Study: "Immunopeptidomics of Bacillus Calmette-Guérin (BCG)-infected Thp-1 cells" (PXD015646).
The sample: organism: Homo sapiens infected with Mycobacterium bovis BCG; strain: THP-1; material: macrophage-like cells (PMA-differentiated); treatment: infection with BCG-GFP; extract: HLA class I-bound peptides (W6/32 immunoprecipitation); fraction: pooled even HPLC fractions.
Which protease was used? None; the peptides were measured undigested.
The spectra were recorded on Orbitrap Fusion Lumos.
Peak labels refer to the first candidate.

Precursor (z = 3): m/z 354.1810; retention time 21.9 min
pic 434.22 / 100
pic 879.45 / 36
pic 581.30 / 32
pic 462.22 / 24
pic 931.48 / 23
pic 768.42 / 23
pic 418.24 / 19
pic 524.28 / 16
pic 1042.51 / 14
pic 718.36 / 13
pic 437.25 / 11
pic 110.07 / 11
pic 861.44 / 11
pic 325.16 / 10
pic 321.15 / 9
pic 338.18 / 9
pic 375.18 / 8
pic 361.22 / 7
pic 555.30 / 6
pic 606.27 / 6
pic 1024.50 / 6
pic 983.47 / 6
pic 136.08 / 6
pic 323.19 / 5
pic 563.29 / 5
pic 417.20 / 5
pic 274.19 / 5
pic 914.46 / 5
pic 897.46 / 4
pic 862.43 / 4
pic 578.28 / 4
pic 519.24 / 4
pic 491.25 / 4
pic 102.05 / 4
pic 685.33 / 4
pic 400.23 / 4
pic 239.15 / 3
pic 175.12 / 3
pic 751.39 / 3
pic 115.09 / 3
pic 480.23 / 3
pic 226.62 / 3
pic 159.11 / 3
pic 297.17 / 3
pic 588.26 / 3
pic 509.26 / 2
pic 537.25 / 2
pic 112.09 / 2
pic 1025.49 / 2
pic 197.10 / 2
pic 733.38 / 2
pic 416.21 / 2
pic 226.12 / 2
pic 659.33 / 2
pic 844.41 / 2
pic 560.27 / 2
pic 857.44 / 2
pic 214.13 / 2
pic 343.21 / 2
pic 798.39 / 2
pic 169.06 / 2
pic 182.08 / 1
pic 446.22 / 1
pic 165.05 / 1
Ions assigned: {"b8": 879.45, "y5": 581.30, "b4-H2O": 462.22, "y8": 931.48, "y4": 524.28, "y6": 718.36, "y3": 437.25, "Imm-H": 110.07, "b8-H2O": 861.44, "b3-H2O": 325.16, "y2-NH3": 321.15, "y2": 338.18, "b6-H2O": 606.27, "Imm-Y": 136.08, "y5-H2O": 563.29, "y8-NH3": 914.46, "b8-NH3": 862.43, "b5-H2O": 519.24, "a1": 102.05, "internal GSVR": 400.23, "b4": 480.23, "a5": 509.26, "b5": 537.25, "Imm-R-NH3": 112.09, "y7-NH3": 857.44, "internal GR": 214.13, "internal SVR": 343.21, "b2-H2O": 169.06, "y1": 182.08}
Candidate: EGRHGSVRY
P(correct): 99%
Mods: none | Monoisotopic mass: 1059.5210 Da | Mass error: +0.2 ppm | Intensity explained: 50% | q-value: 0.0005 | Protein: Arrestin domain-containing protein 3 (ARRDC3, Q96B67) | Location: 128-136 | Neutral mass: 1059.521 Da